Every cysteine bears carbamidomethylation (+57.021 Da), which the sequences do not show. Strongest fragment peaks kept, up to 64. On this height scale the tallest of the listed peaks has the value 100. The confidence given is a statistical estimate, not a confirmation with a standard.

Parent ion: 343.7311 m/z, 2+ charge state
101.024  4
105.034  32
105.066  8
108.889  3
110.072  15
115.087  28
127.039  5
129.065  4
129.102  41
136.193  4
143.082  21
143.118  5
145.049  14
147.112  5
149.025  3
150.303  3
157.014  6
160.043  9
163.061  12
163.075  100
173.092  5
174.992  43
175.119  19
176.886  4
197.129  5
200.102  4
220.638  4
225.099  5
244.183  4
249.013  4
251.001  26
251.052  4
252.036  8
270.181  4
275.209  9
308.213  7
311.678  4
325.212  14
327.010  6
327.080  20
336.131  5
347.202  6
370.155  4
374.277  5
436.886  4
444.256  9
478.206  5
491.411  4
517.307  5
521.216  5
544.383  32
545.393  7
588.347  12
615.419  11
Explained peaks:
* 147.11 = y1 +K
* 275.21 = y2 +K
* 374.28 = y3 +V
* 244.18 = y4++ +I
* 544.38 = y5 +G
* 615.42 = y6 +A
* 308.21 = y6++
* 143.08 = b2 +AA
* 200.10 = b3 +G
* 129.10 = y1-H2O
* 115.09 = a2
Proposed peptides:
1) AAGIVKK: 99%
Modifications: none
Formula: C31H59N9O8
Monoisotopic mass: 685.4487 Da
Precursor mass error: -1.5 ppm
Bond coverage: 6 of 6
Source protein: Large ribosomal subunit protein uL22 (rplV, Q2SU32)
Observed mass: 685.448 Da
Residues whose order the peaks leave open: none

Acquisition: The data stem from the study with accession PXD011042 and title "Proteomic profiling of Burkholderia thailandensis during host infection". The study covers Homo sapiens and Burkholderia thailandensis. The study applies BONCAT labelling (azidonorleucine incorporated through an engineered methionyl-tRNA synthetase, then biotin click chemistry and streptavidin enrichment) to Burkholderia thailandensis. It profiles the bacterial proteome during infection of A549 human lung epithelial cells and compares it with bacterial monoculture in LB. Input lysates and enriched eluates were analysed, with three biological replicates per condition for the quantitative comparison. Recorded for this sample: extract: total lysate (input); fraction: gel band 10. Digestion of the proteins employed trypsin. Spectra from Q Exactive.